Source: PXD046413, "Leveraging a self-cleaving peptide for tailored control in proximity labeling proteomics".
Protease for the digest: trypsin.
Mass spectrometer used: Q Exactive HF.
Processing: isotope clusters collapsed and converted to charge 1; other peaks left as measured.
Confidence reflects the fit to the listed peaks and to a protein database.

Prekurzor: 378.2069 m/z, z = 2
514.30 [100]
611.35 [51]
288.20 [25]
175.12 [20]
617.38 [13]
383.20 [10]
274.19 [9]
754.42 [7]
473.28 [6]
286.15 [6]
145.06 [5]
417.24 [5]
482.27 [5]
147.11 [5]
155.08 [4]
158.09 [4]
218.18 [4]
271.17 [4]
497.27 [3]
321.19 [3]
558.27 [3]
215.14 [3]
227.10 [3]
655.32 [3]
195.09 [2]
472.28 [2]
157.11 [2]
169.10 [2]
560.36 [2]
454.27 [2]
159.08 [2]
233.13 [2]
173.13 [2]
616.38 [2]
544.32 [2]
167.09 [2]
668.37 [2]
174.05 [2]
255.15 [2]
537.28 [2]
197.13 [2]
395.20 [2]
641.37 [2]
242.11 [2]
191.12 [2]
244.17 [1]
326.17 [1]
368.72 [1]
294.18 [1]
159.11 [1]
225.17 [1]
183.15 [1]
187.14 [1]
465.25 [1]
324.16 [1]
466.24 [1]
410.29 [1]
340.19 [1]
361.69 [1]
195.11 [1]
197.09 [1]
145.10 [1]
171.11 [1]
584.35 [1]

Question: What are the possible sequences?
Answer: SGPPELR
Estimated confidence: very strong, 99%

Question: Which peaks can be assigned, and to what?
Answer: 145.06 is b2 | 155.08 is int. GP | 157.11 is y1-H2O | 158.09 is y1-NH3 | 175.12 is y1 | 195.11 is int. PP | 227.10 is int. PE | 242.11 is b3 | 271.17 is y2-NH3 | 288.20 is y2 | 324.16 is int. PPE | 340.19 is int. PEL | 417.24 is y3 | 497.27 is y4-NH3 | 514.30 is y4 | 611.35 is y5 | 668.37 is y6

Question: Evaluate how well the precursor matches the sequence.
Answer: The error is +2.5 ppm relative to the theoretical m/z of 378.2060.

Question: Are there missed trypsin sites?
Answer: It has none.

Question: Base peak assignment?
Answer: At m/z 514.30: y4, corresponding to the last 4 residues (PELR), charge 1+.

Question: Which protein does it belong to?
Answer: Chromosome alignment-maintaining phosphoprotein 1 (CHAMP1, Q96JM3), residues 392 to 398.